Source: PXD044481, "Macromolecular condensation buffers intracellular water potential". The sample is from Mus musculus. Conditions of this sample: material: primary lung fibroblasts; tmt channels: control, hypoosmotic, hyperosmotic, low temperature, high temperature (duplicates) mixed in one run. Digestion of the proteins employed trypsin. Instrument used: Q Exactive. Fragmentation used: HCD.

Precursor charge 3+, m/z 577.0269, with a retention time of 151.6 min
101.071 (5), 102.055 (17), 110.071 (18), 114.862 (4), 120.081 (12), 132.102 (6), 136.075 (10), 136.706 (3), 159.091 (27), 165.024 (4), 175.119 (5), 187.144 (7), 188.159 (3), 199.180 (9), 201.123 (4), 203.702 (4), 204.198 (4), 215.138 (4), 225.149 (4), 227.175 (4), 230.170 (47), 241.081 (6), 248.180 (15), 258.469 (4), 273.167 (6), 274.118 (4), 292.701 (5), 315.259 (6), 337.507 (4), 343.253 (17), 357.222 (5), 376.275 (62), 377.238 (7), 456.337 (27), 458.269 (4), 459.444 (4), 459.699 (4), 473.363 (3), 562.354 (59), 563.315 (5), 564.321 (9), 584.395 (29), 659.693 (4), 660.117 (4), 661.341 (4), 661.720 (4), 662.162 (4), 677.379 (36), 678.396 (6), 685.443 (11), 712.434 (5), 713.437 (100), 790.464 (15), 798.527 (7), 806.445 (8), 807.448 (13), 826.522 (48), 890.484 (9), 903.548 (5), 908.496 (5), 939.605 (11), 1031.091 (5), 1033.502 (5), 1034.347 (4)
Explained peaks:
376.28 → y1
562.35 → y2
677.38 → y3
790.46 → y4
903.55 → y5
343.25 → b1
456.34 → b2
584.40 → b3
713.44 → b4
826.52 → b5
939.61 → b6
273.17 → y2-NH3++
315.26 → a1
685.44 → a4
798.53 → a5
199.18 → int LL-CO
227.18 → int LL
101.07 → Imm-Q
102.06 → Imm-E
159.09 → Imm-W
230.17 → cleaved tag
Plausible peptides:
1. (tmt)-LLQELLLDWK(tmt) - 99%
PTMs: a TMT 6/10/11-plex tag on the N-terminus and a TMT 6/10/11-plex tag on K10
Monoisotopic mass: 1728.0591 Da
Mass error: -0.2 ppm
Intensity explained: 69%
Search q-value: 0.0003
Protein match: Lysosomal-trafficking regulator (Lyst, P97412)
Measured neutral mass: 1728.059 Da
Order not shown by the fragments: none